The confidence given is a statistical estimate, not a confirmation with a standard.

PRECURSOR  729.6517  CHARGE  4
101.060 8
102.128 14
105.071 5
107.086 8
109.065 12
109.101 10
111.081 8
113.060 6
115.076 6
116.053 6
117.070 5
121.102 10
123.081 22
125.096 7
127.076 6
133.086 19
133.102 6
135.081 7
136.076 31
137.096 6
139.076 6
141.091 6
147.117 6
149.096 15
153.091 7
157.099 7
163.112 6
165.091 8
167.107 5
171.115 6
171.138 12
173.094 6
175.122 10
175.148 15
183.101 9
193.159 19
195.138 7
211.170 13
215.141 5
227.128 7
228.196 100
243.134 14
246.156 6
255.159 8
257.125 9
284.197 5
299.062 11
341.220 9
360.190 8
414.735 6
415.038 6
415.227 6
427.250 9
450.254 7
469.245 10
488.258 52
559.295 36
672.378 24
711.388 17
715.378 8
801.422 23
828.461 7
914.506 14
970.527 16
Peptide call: VGAGAPVYLAAVLEYLTAEILELAGNAAR
Match confidence: 0.90
Not ruled out: none in contention
Chemical formula: C133H215N33O40 | Precursor mass error: -0.9 ppm | Cleavages seen: 11 of 28 | Precursor neutral mass: 2914.578 Da | Residues whose order the peaks leave open: V1-G2, A3-Y8, V12-I20, G25-A27
Marked peaks:
175.12  y1
246.16  y2
488.26  y5
559.30  y6
672.38  y7
801.42  y8
914.51  y9
157.10  b2
715.38  b8
828.46  b9
970.53  b11
257.13  int(NAA)
284.20  int(AVL)
360.19  int(PVY)
136.08  Imm-Y

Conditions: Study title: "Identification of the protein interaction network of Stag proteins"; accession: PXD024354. The sample originates from Homo sapiens. The sample: strain: HCT116 RAD21-mAID-mClover OsTIR1; material: chromatin-bound protein immunoprecipitate. Proteolytic enzyme: trypsin. Instrument = Q Exactive. Fragments with a clear isotope pattern were recalculated as singly charged ions.